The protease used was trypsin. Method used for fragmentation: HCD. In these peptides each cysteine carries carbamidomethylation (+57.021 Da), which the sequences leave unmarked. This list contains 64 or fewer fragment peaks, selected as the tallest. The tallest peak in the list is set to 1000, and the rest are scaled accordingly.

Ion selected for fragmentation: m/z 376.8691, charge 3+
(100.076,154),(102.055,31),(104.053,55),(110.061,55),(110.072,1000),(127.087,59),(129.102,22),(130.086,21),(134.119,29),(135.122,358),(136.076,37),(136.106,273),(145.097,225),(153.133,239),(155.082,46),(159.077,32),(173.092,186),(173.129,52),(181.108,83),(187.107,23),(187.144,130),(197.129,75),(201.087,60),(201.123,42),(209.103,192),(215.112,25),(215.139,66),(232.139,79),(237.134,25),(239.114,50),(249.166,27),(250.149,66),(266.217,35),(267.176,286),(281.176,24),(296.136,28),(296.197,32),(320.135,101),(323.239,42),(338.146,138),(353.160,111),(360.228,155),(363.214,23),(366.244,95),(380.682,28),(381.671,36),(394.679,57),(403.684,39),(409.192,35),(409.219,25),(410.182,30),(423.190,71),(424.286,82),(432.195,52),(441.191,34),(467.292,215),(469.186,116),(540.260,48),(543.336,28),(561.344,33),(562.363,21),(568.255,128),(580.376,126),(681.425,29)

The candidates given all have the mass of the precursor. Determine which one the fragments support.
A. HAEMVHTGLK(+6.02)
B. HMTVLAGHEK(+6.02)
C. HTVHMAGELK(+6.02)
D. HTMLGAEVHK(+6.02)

The answer is HAEMVHTGLK(+6.02), option A.

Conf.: confident
Explained peaks:
  102.055 imm E
  104.053 imm M
  110.072 imm H
  135.122 y1-H2O
  136.106 y1-NH3
  153.133 y1
  159.077 internal TG
  173.092 internal AE-CO
  181.108 a2
  201.087 internal AE
  209.103 b2
  237.134 internal VH
  239.114 internal HT
  266.217 y2
  281.176 y5 2+
  296.136 internal HTG
  320.135 b3-H2O
  323.239 y3
  338.146 b3
  353.160 b6 2+
  394.679 b7-H2O 2+
  403.684 b7 2+
  409.219 internal HTGL
  423.190 b8-H2O 2+
  424.286 y4
  432.195 b8 2+
  441.191 a4
  469.186 b4
  540.260 a5
  543.336 y5-H2O
  561.344 y5
  568.255 b5